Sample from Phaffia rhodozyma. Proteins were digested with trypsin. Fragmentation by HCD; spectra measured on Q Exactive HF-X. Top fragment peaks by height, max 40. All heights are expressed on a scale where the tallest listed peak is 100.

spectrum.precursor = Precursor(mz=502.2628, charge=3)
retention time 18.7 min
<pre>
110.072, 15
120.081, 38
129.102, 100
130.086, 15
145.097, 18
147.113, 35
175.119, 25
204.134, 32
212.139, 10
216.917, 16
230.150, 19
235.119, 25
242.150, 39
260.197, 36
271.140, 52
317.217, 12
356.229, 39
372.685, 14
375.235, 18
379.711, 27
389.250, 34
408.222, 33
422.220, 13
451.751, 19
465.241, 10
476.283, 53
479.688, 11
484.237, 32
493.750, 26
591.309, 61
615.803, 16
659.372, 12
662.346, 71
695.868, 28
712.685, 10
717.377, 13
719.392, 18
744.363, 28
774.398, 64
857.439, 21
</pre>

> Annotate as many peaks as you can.
175.119 -> y1 +R | 375.235 -> y3 +SL | 476.283 -> y4 +T | 591.309 -> y5 +D | 662.346 -> y6 +A | 744.363 -> b5 | 372.685 -> b5++ | 422.220 -> b6++ +V

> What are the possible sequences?
SK[GG]REEVADTSLR, probability 0.99

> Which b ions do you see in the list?
b5 and b6.

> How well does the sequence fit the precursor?
Error +1.6 ppm vs. calculated m/z 502.2620.

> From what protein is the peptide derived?
G-protein beta subunit (A0A0F7SIC4), residues 74 to 85.